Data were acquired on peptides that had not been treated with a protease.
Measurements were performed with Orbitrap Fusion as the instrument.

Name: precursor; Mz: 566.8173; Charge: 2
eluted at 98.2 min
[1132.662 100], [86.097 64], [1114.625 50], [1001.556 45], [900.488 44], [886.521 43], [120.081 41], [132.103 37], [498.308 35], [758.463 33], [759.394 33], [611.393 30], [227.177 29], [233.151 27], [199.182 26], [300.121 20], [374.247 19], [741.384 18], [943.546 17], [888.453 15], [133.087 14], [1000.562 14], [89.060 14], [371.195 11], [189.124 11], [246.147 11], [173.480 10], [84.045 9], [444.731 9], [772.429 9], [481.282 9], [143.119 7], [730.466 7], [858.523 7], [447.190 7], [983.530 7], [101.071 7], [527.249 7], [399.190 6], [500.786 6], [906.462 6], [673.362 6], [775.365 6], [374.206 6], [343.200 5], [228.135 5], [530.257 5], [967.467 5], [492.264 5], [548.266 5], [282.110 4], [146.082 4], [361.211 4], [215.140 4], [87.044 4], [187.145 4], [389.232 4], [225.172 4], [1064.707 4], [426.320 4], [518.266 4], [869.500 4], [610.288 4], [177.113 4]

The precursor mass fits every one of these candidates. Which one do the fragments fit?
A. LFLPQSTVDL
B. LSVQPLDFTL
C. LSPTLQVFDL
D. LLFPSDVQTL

LLFPSDVQTL, labeled D. Compare the matched b and y ions: 3 for A, 3 for B, 1 for C and 10 for D.

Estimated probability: 99%
Fragment ions:
86.097  imm. L/I
900.488  b8
120.081  imm. F
132.103  y1
759.394  y7
227.177  b2
233.151  y2
199.182  a2
300.121  int. PSD
374.247  b3
741.384  y7-H2O
888.453  y8-H2O
84.045  imm. Q-NH3
772.429  b7
447.190  int. FPSD
983.530  b9-H2O
101.071  imm. Q
527.249  int. PSDVQ
399.190  int. PSDV
906.462  y8
673.362  b6
343.200  y3-H2O
282.110  int. PSD-H2O
361.211  y3
215.140  y2-H2O